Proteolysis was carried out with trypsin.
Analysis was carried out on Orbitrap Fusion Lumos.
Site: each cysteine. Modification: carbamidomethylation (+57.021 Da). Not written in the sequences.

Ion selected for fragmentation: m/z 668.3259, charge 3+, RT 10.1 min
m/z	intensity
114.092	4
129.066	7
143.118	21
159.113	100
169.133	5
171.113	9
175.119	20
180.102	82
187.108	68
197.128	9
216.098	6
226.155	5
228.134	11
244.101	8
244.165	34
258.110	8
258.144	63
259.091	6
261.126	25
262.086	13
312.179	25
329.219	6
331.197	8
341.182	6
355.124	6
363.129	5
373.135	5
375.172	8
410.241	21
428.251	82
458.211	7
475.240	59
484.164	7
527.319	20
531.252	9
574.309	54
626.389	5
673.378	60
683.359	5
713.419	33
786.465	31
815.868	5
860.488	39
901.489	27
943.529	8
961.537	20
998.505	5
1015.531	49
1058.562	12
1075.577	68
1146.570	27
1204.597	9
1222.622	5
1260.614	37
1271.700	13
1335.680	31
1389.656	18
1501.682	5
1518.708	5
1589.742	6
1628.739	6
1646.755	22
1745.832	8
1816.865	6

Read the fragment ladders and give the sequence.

From precursor m/z 668.3259 and charge 3+, the neutral mass comes to 2001.956 Da.

Take water plus a proton (19.018) as the start and read the y series from the C-terminus:
y1 175.119: +156.101 = R
y2 312.179: +137.060 = H
y3 475.240: +163.061 = Y
y4 574.309: +99.069 = V
y5 673.378: +99.069 = V
y6 786.465: +113.087 = L/I
y7 901.489: +115.024 = D
y8 1015.531: +114.042 = N
y9 1146.570: +131.039 = M
y10 1260.614: +114.044 = N
y11 1389.656: +129.042 = E
y12 1518.708: +129.052 = E
y13 1589.742: +71.034 = A
y14 1646.755: +57.013 = G
y15 1745.832: +99.077 = V
y16 1816.865: +71.033 = A
From the final y ion to the full peptide (MH+): 186.10 = possibly W, or S + V

With a proton (1.007) as the starting point, the b ladder from the N-terminus reads:
b2 187.108: +186.101 = possibly S + V
b3 258.144: +71.036 = A

These singly charged ions give only part of the sequence: {186.101}AVGAEENMNDLVVYHR. I and L are not distinguished.

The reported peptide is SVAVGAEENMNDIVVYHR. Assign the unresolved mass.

186.101 Da is SV, whose residues add up to 186.100.
Total: 2001.958 Da calculated, 2001.956 Da from the precursor.

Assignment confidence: 0.99
Peak assignments:
- a2, 159.113
- b2, 187.108
- b3, 258.144
- y5, 673.378
- y3, 475.240
- y4, 574.309
- y8, 1015.531
- y10, 1260.614
- y6, 786.465
- y9, 1146.570
- y7, 901.489
- y2, 312.179
- y14, 1646.755
- internal-VA-28, 143.118
- y1, 175.119
- y11, 1389.656
- internal-AVG, 228.134
- internal-VA, 171.113
- y15, 1745.832
- internal-GAE, 258.110
- y3-17, 458.211
- internal-GA, 129.066
- internal-EEN-18, 355.124
- y13, 1589.742
- y16, 1816.865
- internal-EE, 259.091
- y14-18, 1628.739
- y12-17, 1501.682
- y8-17, 998.505
- internal-EEN, 373.135
- y12, 1518.708